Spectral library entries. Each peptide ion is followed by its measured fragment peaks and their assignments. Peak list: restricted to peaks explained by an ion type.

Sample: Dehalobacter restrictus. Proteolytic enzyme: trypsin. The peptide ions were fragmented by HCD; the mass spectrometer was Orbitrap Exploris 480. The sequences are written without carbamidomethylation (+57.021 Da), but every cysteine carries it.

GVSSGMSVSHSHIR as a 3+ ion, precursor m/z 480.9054
110.071 33 Imm-H
129.102 1000 a(2)
147.076 53 internal SS-28
157.061 32 internal SS-18
157.097 244 b(2)
175.071 40 internal SS
175.119 96 y(1)
214.082 88 internal SSG-18
232.093 96 internal SSG
244.130 29 b(3)
258.091 23 internal SGM-18
276.102 41 internal SGM
288.203 39 y(2)
325.180 35 y(5)(2+)
363.133 31 internal SSGM
368.696 67 y(6)(2+)
418.230 43 y(7)(2+)
425.262 56 y(3)
452.741 24 y(8)-18(2+)
461.746 125 y(8)(2+)
512.294 162 y(4)
527.266 68 y(9)(2+)
555.777 154 y(10)(2+)
599.294 106 y(11)(2+)
633.803 52 b(13)(2+)
642.809 215 y(12)(2+)
649.352 148 y(5)
718.375 34 y(6)-18
736.384 380 y(6)
835.452 130 y(7)
922.485 230 y(8)
1053.529 25 y(9)
1110.545 34 y(10)
Certainty: very high